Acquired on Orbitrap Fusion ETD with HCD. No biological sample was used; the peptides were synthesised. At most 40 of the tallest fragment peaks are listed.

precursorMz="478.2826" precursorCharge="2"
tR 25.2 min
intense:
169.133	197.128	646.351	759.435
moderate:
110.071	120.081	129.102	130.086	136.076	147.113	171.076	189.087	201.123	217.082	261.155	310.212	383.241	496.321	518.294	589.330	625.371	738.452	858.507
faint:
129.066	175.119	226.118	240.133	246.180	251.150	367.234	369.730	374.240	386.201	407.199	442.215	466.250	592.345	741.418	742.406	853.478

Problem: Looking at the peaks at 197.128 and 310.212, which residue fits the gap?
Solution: A residue mass of 113.084, that of leucine or isoleucine (L/I), matches the observed gap of 113.084.

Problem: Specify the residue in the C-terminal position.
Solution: Lysine (K).

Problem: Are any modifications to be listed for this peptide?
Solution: No, none to report.

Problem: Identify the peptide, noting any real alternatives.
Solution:
#1 PVLGAGSLNK: high, 99%

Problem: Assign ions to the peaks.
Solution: internal-GA 129.066, y1-H2O 129.102, y1-NH3 130.086, y1 147.113, a2 169.133, b2 197.128, internal-SL 201.123, y2 261.155, b3 310.212, b4 367.234, y3 374.240, y5 518.294, y6 589.330, y7 646.351, y8-H2O 741.418, y8-NH3 742.406, y8 759.435, y9 858.507

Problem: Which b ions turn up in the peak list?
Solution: b2, b3 and b4.